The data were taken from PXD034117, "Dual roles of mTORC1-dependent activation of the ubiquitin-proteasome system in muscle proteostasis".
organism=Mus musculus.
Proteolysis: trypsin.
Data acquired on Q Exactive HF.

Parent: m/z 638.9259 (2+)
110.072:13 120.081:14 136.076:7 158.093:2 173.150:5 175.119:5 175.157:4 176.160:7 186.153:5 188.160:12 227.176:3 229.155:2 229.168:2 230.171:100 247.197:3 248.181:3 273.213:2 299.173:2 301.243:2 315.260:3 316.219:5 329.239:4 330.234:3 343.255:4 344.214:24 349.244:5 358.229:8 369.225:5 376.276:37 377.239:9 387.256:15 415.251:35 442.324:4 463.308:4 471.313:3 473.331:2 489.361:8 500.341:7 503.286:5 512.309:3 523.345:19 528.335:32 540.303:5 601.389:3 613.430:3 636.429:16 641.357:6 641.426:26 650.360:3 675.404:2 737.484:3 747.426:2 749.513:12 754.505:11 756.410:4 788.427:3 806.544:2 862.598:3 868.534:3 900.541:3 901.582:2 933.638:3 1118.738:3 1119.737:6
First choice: (tmt)-NAILLFK(tmt)
How sure: 99%
Formula: C56[13C]8H107N11[15N]2O13 | Theoretical neutral mass: 1275.8320 Da | Precursor error: +4.1 ppm | Matched intensity: 65% | Bonds covered: 6 of 6 | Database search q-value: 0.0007 | Protein match: FHF complex subunit HOOK-interacting protein 1A (Fhip1a, Q505K2) | Species: Mus musculus | Order taken from the database: none
Marked peaks: 376.276 = y1; 523.345 = y2; 636.429 = y3; 749.513 = y4; 862.598 = y5; 933.638 = y6; 344.214 = b1; 415.251 = b2; 528.335 = b3; 641.426 = b4; 754.505 = b5; 737.484 = b5-NH3; 316.219 = a1; 387.256 = a2; 500.341 = a3; 227.176 = int IL; 120.081 = immonium F; 230.171 = intact tag